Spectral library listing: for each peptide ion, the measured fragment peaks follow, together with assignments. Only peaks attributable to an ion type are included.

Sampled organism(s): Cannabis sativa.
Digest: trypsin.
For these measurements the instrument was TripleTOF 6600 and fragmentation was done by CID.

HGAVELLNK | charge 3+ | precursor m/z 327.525
102.055 32 immonium E
110.071 3 immonium H
129.102 10 y(1)-H2O
130.087 2 y(1)-NH3
147.114 9 y(1)
187.623 3 y(3)^2
195.088 10 b(2)
199.180 2 int. LL-CO
227.176 2 int. LL
244.129 4 y(2)-NH3
244.166 14 y(4)^2
247.623 9 b(5)^2
248.118 7 b(3)-H2O
261.157 33 y(2)
266.125 40 b(3)
304.165 3 b(6)^2
308.689 1 y(5)^2
321.523 1 precursor-H2O^3
337.197 6 a(4)
357.212 2 y(3)-NH3
360.705 1 b(7)^2
365.193 100 b(4)
374.241 76 y(3)
466.243 2 a(5)
476.228 3 b(5)-H2O
487.325 70 y(4)
494.236 88 b(5)
589.315 2 b(6)-H2O
598.356 21 y(5)-H2O
607.324 12 b(6)
616.367 8 y(5)
Assignment confidence: high, 99%

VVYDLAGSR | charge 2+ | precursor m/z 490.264
136.075 9 immonium Y
158.094 4 y(1)-NH3
171.149 44 a(2)
175.117 18 y(1)
199.144 17 b(2)
302.146 2 y(3)-NH3
319.175 6 y(3)
390.210 7 y(4)
477.231 2 b(4)
503.293 16 y(5)
618.321 16 y(6)
781.386 100 y(7)
880.451 6 y(8)
Assignment confidence: high, 99%

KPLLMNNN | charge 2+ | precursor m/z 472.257
104.052 21 immonium M
133.060 32 y(1)
226.155 25 b(2)
229.094 43 y(2)-H2O
230.079 21 y(2)-NH3
247.106 21 y(2)
321.229 18 b(3)-H2O
324.227 21 int. PLL
339.242 43 b(3)
344.123 18 y(3)-NH3
452.320 100 b(4)
583.356 83 b(5)
697.393 29 b(6)
794.438 18 b(7)-NH3
811.457 32 b(7)
Assignment confidence: high, 98%

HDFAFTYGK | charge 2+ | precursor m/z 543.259
110.071 100 immonium H
120.081 11 immonium F
129.104 34 y(1)-H2O
130.086 20 y(1)-NH3
136.076 36 immonium Y
147.114 10 y(1)
204.137 56 y(2)
221.092 6 int. YG
253.094 57 b(2)
263.104 5 int. DF
334.143 9 int. DFA
367.194 26 y(3)
382.150 17 b(3)-H2O
400.157 11 b(3)
468.241 11 y(4)
471.193 28 b(4)
481.207 5 int. DFAF
534.248 13 precursor-H2O^2
615.310 20 y(5)
701.294 29 b(6)-H2O
719.318 11 b(6)
833.425 34 y(7)
882.392 5 b(7)
939.391 8 b(8)
948.450 48 y(8)
Assignment confidence: high, 99%